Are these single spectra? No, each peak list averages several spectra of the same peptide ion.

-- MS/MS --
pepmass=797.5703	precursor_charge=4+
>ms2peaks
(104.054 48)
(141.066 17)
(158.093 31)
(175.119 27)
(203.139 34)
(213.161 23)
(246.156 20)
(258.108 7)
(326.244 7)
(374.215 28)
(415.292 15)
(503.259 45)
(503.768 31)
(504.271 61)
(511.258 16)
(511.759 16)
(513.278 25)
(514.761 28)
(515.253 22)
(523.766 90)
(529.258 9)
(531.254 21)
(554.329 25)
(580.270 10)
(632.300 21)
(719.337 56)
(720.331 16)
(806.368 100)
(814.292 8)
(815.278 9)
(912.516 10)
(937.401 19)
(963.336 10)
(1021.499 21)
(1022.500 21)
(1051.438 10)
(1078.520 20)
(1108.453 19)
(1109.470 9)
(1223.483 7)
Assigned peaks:
175.119,y1 +R
246.156,y2 +A
374.215,y3 +Q
503.259,y4 +E
632.300,y5 +E
719.337,y6 +S
806.368,y7 +S
937.401,y8 +M
1051.438,y9 +N
1108.453,y10 +G
1223.483,y11 +N(+0.98)
963.336,b10
814.292,b9-H2O
815.278,b9-NH3
158.093,a2
258.108,internal-EQ
104.054,M immonium
720.331,y6 isotope
1109.470,y10 isotope
Candidates:
1) NASNDGSEGMLGAGTGMDANGGN(+0.98)GNMSSEEQAR	0.65
2) NASNDGSEGMLGAGTGMDAN(+0.98)GGNGNMSSEEQAR	0.25
Same sequence; the site is what is uncertain.
Species: Escherichia coli

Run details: Sample organism: Escherichia coli. For these spectra the fragmentation method was HCD.